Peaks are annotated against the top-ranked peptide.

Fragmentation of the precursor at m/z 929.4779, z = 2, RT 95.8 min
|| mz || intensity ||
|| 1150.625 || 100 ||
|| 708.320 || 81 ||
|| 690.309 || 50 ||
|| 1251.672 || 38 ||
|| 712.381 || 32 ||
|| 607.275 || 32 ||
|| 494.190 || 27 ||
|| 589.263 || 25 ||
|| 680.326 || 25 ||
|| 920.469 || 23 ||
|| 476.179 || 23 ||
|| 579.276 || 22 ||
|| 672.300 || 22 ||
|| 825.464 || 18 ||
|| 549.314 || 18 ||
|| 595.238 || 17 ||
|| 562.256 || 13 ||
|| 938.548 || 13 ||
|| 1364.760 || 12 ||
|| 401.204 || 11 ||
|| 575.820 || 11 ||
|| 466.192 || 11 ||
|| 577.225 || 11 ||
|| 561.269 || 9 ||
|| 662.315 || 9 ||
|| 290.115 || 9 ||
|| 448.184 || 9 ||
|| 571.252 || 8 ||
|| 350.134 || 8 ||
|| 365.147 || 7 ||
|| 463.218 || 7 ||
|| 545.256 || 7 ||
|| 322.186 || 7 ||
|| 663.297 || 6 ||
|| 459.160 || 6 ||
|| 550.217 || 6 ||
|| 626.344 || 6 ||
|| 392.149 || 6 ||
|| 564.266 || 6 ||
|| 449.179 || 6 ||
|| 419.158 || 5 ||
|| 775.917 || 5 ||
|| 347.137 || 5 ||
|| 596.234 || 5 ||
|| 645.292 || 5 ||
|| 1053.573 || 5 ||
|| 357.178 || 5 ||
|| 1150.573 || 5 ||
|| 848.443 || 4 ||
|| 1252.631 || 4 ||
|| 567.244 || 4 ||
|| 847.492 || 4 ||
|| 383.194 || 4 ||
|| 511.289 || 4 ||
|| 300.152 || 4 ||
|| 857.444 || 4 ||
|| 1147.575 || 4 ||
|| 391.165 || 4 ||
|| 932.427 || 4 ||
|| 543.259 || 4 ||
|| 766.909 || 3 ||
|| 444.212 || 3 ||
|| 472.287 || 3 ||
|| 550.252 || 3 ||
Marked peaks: b3-H2O at 290.115; y2 at 322.186; b4-H2O at 347.137; int(YGE) at 350.134; b4 at 365.147; int(GELT) at 401.204; int(YGEL) at 463.218; a5 at 466.192; b5-H2O at 476.179; b5 at 494.190; y4 at 549.314; y9²⁺ at 575.820; a6 at 579.276; b6-H2O at 589.263; b6 at 607.275; y10²⁺ at 626.344; a7 at 680.326; b7-H2O at 690.309; b7 at 708.320; y5 at 712.381; y13-H2O²⁺ at 766.909; y13²⁺ at 775.917; y6 at 825.464; y14-H2O²⁺ at 848.443; y14²⁺ at 857.444; p-H2O²⁺ at 920.469; y7 at 938.548; y8 at 1053.573; y9 at 1150.625; y10 at 1251.672; y11 at 1364.760
Peptide: GSYGELTPDLLYNLFR
Chance of being right: 0.99
Modified residues: none | Formula: C86H128N20O26 | Calculated monoisotopic mass: 1856.9309 Da | Mass error: +5.6 ppm | Backbone bonds with an ion: 12 of 15 | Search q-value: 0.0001 | Measured neutral mass: 1856.941 Da

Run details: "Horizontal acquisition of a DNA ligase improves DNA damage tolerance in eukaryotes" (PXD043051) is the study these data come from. Taxonomy: Adineta vaga. The digest was prepared with trypsin. What were the spectra measured on? timsTOF Pro.